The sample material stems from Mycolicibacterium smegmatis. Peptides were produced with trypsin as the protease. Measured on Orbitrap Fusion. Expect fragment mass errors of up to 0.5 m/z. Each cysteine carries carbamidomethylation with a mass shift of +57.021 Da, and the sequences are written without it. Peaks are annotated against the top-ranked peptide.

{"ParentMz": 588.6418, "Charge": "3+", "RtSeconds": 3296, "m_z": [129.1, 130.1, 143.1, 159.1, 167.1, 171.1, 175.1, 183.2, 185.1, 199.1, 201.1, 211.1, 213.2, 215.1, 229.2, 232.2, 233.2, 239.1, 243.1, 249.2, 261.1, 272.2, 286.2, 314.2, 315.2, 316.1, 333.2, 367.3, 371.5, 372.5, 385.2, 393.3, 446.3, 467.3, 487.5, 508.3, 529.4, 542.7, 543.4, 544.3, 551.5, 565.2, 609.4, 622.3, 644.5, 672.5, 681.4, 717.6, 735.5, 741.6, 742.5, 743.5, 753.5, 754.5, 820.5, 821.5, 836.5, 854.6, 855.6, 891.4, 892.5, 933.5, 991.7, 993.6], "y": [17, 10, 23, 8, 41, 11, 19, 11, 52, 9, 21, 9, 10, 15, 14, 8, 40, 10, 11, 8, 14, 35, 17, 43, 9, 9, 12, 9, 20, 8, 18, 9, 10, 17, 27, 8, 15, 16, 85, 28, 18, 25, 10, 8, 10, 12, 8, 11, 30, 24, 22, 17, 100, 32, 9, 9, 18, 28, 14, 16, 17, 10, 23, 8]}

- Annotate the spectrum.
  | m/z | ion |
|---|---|
| 167.1 | y(3)^2 |
| 175.1 | y(1) |
| 215.1 | y(2)-17 |
| 232.2 | y(2) |
| 233.2 | a(2) |
| 243.1 | b(2)-18 |
| 261.1 | b(2) |
| 272.2 | y(5)^2 |
| 333.2 | y(3) |
| 385.2 | b(4)-18 |
| 446.3 | y(4) |
| 543.4 | y(5) |
| 544.3 | y(5) iso1 |
| 681.4 | y(12)^2 |
| 735.5 | y(7)-18 |
| 753.5 | y(7) |
| 754.5 | y(7) iso1 |
| 854.6 | y(8) |
| 855.6 | y(8) iso1 |
| 991.7 | y(9) |

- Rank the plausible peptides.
  EMAAEIQHTPLPLTGR (confidence 99%)

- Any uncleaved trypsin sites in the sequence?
  Count: 0.

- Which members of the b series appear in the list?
  b2.

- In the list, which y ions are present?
  y1, y2, y3, y4, y5, y7, y8, y9 and y12.

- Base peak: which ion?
  m/z 753.5 is y(7): the last 7 residues (PLPLTGR), charge 1+.